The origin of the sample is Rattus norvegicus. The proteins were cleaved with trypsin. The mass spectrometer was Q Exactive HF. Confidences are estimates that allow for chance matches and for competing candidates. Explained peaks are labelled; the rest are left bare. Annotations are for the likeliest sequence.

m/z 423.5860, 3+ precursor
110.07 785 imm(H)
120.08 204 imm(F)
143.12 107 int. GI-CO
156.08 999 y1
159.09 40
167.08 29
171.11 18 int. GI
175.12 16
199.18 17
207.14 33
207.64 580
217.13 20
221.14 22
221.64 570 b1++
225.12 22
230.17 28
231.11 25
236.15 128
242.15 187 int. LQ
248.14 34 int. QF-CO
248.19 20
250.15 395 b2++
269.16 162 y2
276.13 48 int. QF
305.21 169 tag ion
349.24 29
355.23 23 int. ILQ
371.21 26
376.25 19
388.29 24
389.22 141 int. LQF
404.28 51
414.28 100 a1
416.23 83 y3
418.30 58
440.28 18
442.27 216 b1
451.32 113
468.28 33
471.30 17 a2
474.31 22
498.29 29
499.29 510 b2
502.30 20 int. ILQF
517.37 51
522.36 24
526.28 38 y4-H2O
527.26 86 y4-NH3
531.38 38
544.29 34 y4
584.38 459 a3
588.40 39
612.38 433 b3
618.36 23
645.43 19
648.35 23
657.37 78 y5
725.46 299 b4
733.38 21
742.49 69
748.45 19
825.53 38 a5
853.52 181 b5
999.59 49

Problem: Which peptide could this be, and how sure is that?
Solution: (+304.21)-HGILQFLH - 0.99

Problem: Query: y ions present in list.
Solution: y1, y2, y3, y4 and y5.

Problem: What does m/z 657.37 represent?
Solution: The peak at m/z 657.37 is y5: the last 5 residues (LQFLH), charge 1+.